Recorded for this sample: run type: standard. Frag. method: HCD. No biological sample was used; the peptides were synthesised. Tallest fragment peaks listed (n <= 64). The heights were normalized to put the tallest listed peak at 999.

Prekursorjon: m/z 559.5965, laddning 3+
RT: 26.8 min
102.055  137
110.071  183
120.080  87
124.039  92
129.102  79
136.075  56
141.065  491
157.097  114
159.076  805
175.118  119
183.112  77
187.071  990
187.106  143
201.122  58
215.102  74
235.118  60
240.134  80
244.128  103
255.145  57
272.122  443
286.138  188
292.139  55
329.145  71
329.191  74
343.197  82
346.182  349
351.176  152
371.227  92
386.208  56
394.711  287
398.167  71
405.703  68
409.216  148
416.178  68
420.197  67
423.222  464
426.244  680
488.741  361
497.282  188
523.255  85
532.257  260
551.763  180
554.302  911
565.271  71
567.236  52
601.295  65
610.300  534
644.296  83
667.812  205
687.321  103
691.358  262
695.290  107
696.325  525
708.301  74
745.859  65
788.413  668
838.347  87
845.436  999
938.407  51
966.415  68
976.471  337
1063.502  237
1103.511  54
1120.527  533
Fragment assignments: y1 +R = 175.118 | y3 +GP = 329.191 | y4 +P = 426.244 | y5 +A = 497.282 | y6 +G = 554.302 | y7 +H = 691.358 | y7^2+ = 346.182 | y8 +P = 788.413 | y8^2+ = 394.711 | y9 +G = 845.436 | y9^2+ = 423.222 | y10 +M = 976.471 | y10^2+ = 488.741 | y11 +S = 1063.502 | y11^2+ = 532.257 | y12 +G = 1120.527 | y13^2+ +V = 610.300 | y14^2+ +D = 667.812 | y15^2+ +G = 696.325 | y16^2+ +V = 745.859 | b2 +GE = 187.071 | b3 +V = 286.138 | y2-NH3 = 255.145 | y4-NH3 = 409.216 | y11-H2O^2+ = 523.255 | y12-NH3 = 1103.511 | y12-H2O^2+ = 551.763 | y13-H2O^2+ = 601.295 | y15-H2O^2+ = 687.321 | a2 = 159.076 | int(VG-CO) = 129.102 | int(VG) = 157.097 | int(DV-CO) = 187.106 | int(DV) = 215.102 | int(PH) = 235.118 | int(VGS) = 244.128 | int(VGD) = 272.122 | int(GPH) = 292.139 | int(GDVG) = 329.145 | immonium E = 102.055 | immonium H = 110.071
Call: GEVGDVGSMGPHGAPGPR [99%]
Chemical formula: C69H109N23O24S | Mass error: -3.6 ppm | Share of listed intensity explained: 85% | Backbone bonds with an ion: 15 of 17 | Measured neutral mass: 1675.768 Da